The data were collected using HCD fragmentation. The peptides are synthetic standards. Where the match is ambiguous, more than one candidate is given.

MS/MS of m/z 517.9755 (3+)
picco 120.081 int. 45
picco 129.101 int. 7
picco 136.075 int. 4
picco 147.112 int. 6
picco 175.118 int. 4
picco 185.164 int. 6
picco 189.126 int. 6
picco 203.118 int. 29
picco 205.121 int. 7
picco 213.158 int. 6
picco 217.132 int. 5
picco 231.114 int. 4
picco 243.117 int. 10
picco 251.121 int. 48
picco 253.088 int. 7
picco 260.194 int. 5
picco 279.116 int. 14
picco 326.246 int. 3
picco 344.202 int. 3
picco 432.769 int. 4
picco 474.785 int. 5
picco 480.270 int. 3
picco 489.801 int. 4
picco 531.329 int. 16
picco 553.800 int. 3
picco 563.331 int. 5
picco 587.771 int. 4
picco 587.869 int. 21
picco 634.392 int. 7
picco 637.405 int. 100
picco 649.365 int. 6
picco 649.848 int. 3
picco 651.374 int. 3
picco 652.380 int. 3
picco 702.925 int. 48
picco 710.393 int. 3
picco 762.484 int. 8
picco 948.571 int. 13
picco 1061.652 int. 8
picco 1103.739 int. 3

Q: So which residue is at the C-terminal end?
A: Lysine, written K.

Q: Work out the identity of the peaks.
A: 120.08 (immonium F); 129.10 (y1-18); 147.11 (y1); 185.16 (internal VL-28); 213.16 (internal VL); 231.11 (internal MV); 251.12 (a2); 260.19 (y2); 279.12 (b2); 326.25 (internal VLL); 344.20 (internal MVL); 474.79 (y7^2+); 531.33 (y8^2+); 587.87 (y9^2+); 634.39 (y5); 637.41 (y10^2+); 702.93 (y11^2+); 762.48 (y6); 948.57 (y7); 1061.65 (y8)

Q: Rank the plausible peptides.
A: FMVLLWKNFILK 99%

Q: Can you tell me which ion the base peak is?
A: The annotation at m/z 637.405 is y10^2+, which stands for the last 10 residues (VLLWKNFILK), charge 2+.

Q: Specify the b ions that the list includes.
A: b2.

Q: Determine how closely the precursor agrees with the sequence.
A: The theoretical m/z is 517.9755, which gives an error of 0.0 ppm.

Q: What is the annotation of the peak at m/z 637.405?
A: m/z 637.405, ion y10^2+, the last 10 residues (VLLWKNFILK), charge 2+.